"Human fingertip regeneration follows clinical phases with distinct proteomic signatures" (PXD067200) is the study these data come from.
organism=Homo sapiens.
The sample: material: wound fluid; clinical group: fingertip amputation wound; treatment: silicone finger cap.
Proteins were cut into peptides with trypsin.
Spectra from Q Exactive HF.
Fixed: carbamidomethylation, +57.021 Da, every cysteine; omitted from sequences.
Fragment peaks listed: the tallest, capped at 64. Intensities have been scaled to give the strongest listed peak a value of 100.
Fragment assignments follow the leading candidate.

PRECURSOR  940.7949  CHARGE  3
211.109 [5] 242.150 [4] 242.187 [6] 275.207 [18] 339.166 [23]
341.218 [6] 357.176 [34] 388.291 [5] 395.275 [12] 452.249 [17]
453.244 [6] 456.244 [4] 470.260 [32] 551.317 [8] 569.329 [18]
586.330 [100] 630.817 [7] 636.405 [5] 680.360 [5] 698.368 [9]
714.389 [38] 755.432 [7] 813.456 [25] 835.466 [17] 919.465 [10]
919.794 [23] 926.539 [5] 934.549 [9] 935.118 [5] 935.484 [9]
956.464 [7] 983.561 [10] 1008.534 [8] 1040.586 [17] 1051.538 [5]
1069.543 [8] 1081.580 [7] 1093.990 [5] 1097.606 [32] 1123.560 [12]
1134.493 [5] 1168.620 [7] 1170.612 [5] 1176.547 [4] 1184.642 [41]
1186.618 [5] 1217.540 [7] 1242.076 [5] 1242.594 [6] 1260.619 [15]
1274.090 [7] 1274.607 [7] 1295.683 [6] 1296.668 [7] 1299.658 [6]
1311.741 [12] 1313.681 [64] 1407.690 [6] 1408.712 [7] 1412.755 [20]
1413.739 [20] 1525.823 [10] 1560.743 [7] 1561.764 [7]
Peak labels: [(275.207, "y2"), (388.291, "y3"), (395.275, "b3"), (630.817, "y10++"), (636.405, "y5"), (835.466, "b7"), (919.465, "precursor-CH4SO+++"), (919.794, "precursor-CH4SO+++ 13C"), (935.118, "precursor-NH3+++"), (1008.534, "y8"), (1081.580, "b9"), (1123.560, "y9"), (1260.619, "y10"), (1407.690, "y11"), (1560.743, "b13"), (1561.764, "y13-H2O")]
Putative peptide: (+26)-LVRPEVDVM(ox)CTAFHDNEETFLKK (moderate, 70%); or something unlisted (very low, 30%)